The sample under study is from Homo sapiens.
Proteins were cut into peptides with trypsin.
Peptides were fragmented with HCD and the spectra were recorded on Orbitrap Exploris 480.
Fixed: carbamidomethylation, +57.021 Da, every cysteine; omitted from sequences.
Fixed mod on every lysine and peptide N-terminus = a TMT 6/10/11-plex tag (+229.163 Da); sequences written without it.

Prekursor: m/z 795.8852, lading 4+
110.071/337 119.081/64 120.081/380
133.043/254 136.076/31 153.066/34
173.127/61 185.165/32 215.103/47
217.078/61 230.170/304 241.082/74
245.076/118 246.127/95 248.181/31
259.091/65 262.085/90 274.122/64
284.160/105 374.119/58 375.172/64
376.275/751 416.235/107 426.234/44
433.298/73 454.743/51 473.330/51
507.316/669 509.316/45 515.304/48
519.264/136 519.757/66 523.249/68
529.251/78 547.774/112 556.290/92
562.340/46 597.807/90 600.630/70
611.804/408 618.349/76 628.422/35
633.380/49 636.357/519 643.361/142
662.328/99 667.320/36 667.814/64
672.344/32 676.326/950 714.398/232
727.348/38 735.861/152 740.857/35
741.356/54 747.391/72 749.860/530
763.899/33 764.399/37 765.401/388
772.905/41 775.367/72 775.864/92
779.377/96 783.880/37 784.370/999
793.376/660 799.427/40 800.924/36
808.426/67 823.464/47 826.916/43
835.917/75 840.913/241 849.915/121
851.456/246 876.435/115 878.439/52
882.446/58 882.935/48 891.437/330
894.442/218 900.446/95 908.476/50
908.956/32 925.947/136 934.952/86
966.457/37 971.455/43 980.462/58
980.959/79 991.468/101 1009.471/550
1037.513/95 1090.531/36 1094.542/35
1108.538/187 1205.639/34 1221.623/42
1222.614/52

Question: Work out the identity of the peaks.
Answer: 784.37 -> b13-H2O^2; 676.33 -> b11^2; 376.28 -> y1; 507.32 -> y2; 793.38 -> b13^2; 1009.47 -> y6; 749.86 -> b12^2; 636.36 -> y3; 611.80 -> b10^2; 765.40 -> y4; 120.08 -> immonium F; 110.07 -> immonium H; 230.17 -> whole tag; 133.04 -> immonium C(cam); 851.46 -> b6; 840.91 -> b14-H2O^2; 714.40 -> b5; 894.44 -> y5; 1108.54 -> y7; 643.36 -> b4; 519.26 -> b8^2; 849.92 -> b14^2; 245.08 -> internal-DE; 876.44 -> y5-H2O; 547.77 -> b9^2; 416.24 -> b2; 991.47 -> y6-H2O; 1037.51 -> b8; 246.13 -> internal-CL-CO; 900.45 -> b15^2; 262.09 -> internal-TC; 980.96 -> b16^2 iso1; 618.35 -> y3-H2O; 241.08 -> internal-EE-H2O; 747.39 -> y4-H2O; 259.09 -> internal-EE; 274.12 -> internal-CL; 667.81 -> b11-NH3^2; 375.17 -> internal-ITC; 374.12 -> internal-DEE; 980.46 -> b16^2; 741.36 -> b12-H2O^2 iso1; 454.74 -> b7^2; 908.48 -> b7; 515.30 -> b3; 823.46 -> a6; 215.10 -> internal-DV; 426.23 -> b6^2; 971.46 -> b16-H2O^2; 1221.62 -> y8; 1090.53 -> y7-H2O; 667.32 -> b11-H2O^2; 740.86 -> b12-H2O^2; 1094.54 -> b9

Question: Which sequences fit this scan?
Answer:
1. ADVQAHGEGQEFSITCLVDEEEMK (confidence 99%)

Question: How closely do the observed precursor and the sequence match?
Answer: From the calculated m/z, 795.8862, an error of -1.3 ppm follows.

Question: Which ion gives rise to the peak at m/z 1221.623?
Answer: m/z 1221.623: y8, the last 8 residues (LVDEEEMK), charge 1+.

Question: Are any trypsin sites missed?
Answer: It has none.